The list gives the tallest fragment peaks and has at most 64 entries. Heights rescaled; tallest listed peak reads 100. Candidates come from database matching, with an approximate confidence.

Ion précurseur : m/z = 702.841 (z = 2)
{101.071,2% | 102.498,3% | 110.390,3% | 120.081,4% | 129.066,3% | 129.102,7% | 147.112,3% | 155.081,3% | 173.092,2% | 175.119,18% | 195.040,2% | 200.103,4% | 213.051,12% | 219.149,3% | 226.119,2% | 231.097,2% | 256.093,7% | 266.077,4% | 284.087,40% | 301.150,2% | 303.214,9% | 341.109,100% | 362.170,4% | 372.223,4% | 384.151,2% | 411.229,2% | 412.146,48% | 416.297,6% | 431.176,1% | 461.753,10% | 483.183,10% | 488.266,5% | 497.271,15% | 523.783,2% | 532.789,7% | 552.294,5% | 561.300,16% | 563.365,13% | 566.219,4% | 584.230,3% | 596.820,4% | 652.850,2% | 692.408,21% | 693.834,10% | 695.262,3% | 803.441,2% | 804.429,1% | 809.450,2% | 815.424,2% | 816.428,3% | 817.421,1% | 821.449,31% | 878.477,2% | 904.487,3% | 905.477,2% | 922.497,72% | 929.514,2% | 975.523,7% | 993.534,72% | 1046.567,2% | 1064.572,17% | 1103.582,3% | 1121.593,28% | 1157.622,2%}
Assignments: 175.119 is y1+ +R | 303.214 is y2+ +K | 416.297 is y3+ +I | 563.365 is y4+ +F | 692.408 is y5+ +E | 821.449 is y6+ +E | 411.229 is y6++ | 922.497 is y7+ +T | 461.753 is y7++ | 993.534 is y8+ +A | 497.271 is y8++ | 1064.572 is y9+ +A | 532.789 is y9++ | 1121.593 is y10+ +G | 561.300 is y10++ | 596.820 is y11++ +A | 213.051 is b2+ +DN(-nh3) | 284.087 is b3+ +A | 341.109 is b4+ +G | 412.146 is b5+ +A | 483.183 is b6+ +A | 584.230 is b7+ +T | 803.441 is y6-H2O+ | 804.429 is y6-NH3+ | 904.487 is y7-H2O+ | 905.477 is y7-NH3+ | 975.523 is y8-H2O+ | 488.266 is y8-H2O++ | 1046.567 is y9-H2O+ | 523.783 is y9-H2O++ | 1103.582 is y10-H2O+ | 552.294 is y10-H2O++ | 195.040 is b2-H2O+ | 266.077 is b3-H2O+ | 566.219 is b7-H2O+ | 695.262 is b8-H2O+ | 256.093 is a3+ | 384.151 is a5+ | 693.834 is p-H2O++ | 101.071 is internal AG-CO | 129.066 is internal AG | 155.081 is internal AT-H2O | 173.092 is internal AT | 200.103 is internal AGA | 231.097 is internal TE | 301.150 is internal GAAT | 431.176 is internal ATEE | 120.081 is immonium F
Sequence: DN(-nh3)AGAATEEFIKR
Assignment confidence: 75%

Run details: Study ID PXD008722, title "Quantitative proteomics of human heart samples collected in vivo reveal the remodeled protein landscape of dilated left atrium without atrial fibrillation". Sample organism: Homo sapiens. Conditions of this sample: material: right atrium biopsy; clinical group: mitral valve regurgitation; fraction: 8. The digesting enzyme was trypsin. Fragment spectra were generated by HCD and measured on Q Exactive.